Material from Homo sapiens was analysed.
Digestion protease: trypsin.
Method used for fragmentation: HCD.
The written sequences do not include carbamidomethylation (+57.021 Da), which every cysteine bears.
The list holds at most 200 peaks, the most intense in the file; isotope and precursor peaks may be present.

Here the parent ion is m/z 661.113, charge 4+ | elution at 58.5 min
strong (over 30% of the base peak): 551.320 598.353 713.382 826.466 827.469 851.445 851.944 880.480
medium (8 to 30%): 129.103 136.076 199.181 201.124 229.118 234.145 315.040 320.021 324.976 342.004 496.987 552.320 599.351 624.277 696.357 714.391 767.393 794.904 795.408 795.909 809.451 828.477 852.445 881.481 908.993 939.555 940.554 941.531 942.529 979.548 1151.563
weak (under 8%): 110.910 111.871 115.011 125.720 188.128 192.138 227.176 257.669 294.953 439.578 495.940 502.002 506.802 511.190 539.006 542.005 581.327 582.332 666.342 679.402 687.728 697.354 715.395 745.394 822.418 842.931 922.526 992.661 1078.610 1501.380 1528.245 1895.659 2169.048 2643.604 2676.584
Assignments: y1-H2O 129.10 | IL-CO internal 199.18 | a2 201.12 | IL internal 227.18 | b2 229.12 | y2 234.15 | y5 551.32 | y5 isotope 552.32 | b5-H2O 581.33 | b5-H2O isotope 582.33 | y6 666.34 | b6-NH3 696.36 | b6-NH3 isotope 697.35 | b6 713.38 | b6 isotope 714.39 | b6 2nd isotope 715.40 | y7 767.39 | y15++ 794.90 | y15++ isotope 795.41 | y15++ 2nd isotope 795.91 | b7 826.47 | b7 isotope 827.47 | b7 2nd isotope 828.48 | y16-NH3++ 842.93 | y16++ 851.45 | y16++ isotope 851.94 | y16++ 2nd isotope 852.45 | y8 880.48 | y8 isotope 881.48 | b8-NH3 922.53 | b8 939.56 | b8 isotope 940.55 | y9 979.55 | y10 1078.61
Candidates, best first: {"DIKLENILLDSNGHVVLTDFGLSK as its M+1 isotope": 0.90}
Mods: none; Molecular formula: C118H194N30O38; Protein: Ribosomal protein S6 kinase alpha-5 (RPS6KA5, O75582); Protein positions: 177-200; Order not shown by the fragments: D1-I2, K3-N6, D10-H14, F20-L22, S23-K24